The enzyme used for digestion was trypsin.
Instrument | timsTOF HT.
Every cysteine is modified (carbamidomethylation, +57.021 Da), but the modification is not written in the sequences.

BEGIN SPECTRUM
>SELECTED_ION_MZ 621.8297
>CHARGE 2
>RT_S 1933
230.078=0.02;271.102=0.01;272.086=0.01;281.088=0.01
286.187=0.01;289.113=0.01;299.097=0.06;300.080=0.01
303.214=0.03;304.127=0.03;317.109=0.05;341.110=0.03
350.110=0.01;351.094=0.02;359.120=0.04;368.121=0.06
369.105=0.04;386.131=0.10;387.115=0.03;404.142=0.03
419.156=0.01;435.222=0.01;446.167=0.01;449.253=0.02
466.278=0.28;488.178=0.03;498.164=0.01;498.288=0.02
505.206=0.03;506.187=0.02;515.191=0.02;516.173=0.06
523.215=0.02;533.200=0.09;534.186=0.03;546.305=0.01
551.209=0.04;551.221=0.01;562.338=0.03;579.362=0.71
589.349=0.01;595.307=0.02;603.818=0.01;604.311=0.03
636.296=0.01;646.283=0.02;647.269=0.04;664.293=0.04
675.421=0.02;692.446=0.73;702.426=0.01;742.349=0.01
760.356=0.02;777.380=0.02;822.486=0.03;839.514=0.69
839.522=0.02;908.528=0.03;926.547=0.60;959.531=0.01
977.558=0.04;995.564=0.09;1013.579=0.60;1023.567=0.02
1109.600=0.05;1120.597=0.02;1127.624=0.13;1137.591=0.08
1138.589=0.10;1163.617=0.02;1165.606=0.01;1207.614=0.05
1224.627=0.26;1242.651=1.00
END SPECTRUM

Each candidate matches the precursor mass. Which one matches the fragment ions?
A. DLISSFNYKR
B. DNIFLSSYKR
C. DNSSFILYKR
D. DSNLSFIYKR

C

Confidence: near certain, 99%
Peak identities: 1242.651 -> p | 692.446 -> y5 | 579.362 -> y4 | 839.514 -> y6 | 926.547 -> y7 | 1013.579 -> y8 | 466.278 -> y3 | 1127.624 -> y9 | 386.131 -> b4-H2O | 533.200 -> b5-H2O | 995.564 -> y8-H2O | 299.097 -> b3-H2O | 317.109 -> b3 | 551.209 -> b5 | 647.269 -> b6-NH3 | 664.293 -> b6 | 303.214 -> y2 | 387.115 -> b4-NH3 | 534.186 -> b5-NH3 | 822.486 -> y6-NH3 | 908.528 -> y7-H2O | 562.338 -> y4-NH3 | 404.142 -> b4 | 498.288 -> y8-H2O++ | 230.078 -> b2 | 449.253 -> y3-NH3 | 675.421 -> y5-NH3 | 523.215 -> a5 | 760.356 -> b7-NH3 | 777.380 -> b7 | 646.283 -> b6-H2O | 300.080 -> b3-NH3 | 636.296 -> a6 | 286.187 -> y2-NH3 | 289.113 -> a3 | 435.222 -> int(SSFI)